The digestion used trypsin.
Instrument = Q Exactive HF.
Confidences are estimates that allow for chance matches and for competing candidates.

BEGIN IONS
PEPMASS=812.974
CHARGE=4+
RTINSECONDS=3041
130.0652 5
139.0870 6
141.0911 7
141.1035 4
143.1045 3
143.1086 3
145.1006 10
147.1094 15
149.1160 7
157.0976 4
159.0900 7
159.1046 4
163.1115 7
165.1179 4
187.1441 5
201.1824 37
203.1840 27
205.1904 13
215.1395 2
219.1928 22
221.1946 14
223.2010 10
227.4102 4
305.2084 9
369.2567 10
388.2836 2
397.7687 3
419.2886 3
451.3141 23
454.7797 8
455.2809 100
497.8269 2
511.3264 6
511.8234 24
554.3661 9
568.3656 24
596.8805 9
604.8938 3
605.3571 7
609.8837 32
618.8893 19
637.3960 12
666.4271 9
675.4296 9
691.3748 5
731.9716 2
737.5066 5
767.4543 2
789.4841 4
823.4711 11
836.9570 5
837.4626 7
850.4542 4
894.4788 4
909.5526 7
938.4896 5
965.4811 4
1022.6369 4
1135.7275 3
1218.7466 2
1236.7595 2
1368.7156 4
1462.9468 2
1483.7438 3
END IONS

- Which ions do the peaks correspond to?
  {"y1": 451.3141, "y2": 637.3960, "y3": 823.4711, "y4": 938.4896, "y8(2+)": 836.9570, "b1": 737.5066, "b1(2+)": 369.2567, "b2(2+)": 397.7687, "b3": 909.5526, "b3(2+)": 455.2809, "b4": 1022.6369, "b4(2+)": 511.8234, "b5": 1135.7275, "b5(2+)": 568.3656, "b6": 1236.7595, "b6(2+)": 618.8893, "b7(2+)": 675.4296, "b8": 1462.9468, "b8(2+)": 731.9716, "b6-H2O": 1218.7466, "b6-H2O(2+)": 609.8837, "b7-H2O(2+)": 666.4271, "internal LT-CO": 187.1441, "internal LT": 215.1395, "imm W": 159.0900, "whole tag": 305.2084, "y8(2+) M+1": 837.4626}

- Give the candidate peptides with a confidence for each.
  {"(itraq8)-K(itraq8)GDILTLLNSTNK(itraq8)DWWK(itraq8)": "90%"}

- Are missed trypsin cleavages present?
  Cleavage was missed after K1 and K13, for a total of 2.

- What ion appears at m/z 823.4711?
  Peak m/z 823.4711 -> y3: the last 3 residues (WWK), charge 1+.

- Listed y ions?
  y1, y2, y3, y4 and y8.

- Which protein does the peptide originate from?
  Spectrin alpha chain, non-erythrocytic 1 (A0A8C2SGB4), residues 990 to 1006 (other genes whose proteins hold it: 4).